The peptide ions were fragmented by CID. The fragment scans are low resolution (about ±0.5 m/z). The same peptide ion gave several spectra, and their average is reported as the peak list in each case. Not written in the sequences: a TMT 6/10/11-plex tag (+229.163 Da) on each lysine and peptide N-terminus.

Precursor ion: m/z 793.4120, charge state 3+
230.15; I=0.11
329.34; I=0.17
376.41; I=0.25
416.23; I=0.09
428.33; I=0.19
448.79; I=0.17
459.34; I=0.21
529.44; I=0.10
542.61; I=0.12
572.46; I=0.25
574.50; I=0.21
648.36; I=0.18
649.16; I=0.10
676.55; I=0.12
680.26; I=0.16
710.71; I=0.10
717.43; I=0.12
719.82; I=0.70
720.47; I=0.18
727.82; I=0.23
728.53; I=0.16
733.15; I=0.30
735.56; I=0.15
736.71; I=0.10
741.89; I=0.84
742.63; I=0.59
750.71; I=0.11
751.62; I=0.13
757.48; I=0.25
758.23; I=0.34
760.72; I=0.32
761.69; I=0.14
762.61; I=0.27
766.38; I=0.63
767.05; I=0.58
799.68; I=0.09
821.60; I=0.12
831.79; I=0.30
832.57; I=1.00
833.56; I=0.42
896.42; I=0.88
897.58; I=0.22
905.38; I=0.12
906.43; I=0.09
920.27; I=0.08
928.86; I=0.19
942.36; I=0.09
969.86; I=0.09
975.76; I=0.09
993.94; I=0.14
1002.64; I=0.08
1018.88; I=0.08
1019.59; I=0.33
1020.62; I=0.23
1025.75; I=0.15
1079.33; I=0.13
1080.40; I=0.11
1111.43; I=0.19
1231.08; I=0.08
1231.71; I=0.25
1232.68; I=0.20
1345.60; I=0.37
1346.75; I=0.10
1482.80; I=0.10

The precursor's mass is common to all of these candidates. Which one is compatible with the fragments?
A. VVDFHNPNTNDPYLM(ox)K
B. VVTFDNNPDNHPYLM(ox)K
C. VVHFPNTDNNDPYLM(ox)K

Option B. Matched fragment ions of the b and y series: 12 for A, 19 for B and 13 for C.

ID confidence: near certain
Peak identities: 376.41 (y1) | 799.68 (y4) | 896.42 (y5) | 448.79 (y5²⁺) | 574.50 (y7²⁺) | 680.26 (y9²⁺) | 1025.75 (y15²⁺) | 329.34 (b1) | 428.33 (b2) | 529.44 (b3) | 676.55 (b4) | 905.38 (b6) | 1019.59 (b7) | 1231.71 (b9) | 1345.60 (b10) | 1482.80 (b11) | 741.89 (b11²⁺) | 928.86 (b14²⁺) | 728.53 (y10-H2O²⁺) | 733.15 (b11-H2O²⁺) | 897.58 (y5+i) | 1020.62 (b7+i) | 1232.68 (b9+i) | 1346.75 (b10+i)